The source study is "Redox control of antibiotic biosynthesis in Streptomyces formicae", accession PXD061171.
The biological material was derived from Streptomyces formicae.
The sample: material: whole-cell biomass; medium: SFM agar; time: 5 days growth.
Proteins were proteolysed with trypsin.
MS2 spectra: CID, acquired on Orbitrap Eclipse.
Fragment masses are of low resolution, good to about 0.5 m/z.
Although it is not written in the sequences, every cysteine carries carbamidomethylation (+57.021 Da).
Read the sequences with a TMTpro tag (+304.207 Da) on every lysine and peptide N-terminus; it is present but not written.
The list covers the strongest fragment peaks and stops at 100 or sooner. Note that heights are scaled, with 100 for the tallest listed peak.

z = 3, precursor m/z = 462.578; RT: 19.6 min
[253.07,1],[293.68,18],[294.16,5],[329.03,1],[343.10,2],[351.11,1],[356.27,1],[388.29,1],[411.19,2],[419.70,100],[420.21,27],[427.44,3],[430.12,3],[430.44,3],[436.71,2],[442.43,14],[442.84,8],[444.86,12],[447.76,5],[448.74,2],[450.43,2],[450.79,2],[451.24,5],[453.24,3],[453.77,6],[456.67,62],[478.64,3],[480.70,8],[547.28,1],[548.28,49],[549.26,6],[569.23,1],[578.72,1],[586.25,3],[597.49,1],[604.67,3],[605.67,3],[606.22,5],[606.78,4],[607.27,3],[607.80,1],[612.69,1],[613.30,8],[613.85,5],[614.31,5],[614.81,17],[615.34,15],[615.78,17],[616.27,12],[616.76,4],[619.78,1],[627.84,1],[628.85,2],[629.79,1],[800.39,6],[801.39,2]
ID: QDHDRPTGR - confident, 99%
Modifications: only the fixed ones
Calculated monoisotopic mass: 1384.7132 Da
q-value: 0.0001
Source protein: Putative serine/threonine protein kinase (KY5_1337, A0A291Q4C5)
Location: 286-294
Species: Streptomyces formicae
Residues whose order the peaks leave open: Q1-D2, H3-D4, P6-R9
Explained peaks:
419.70 → y7 2+
456.67 → parent-H2O 3+
548.28 → b2
293.68 → y5 2+
800.39 → b4
549.26 → b2 isotope
430.12 → y4
586.25 → y5
801.39 → b4 isotope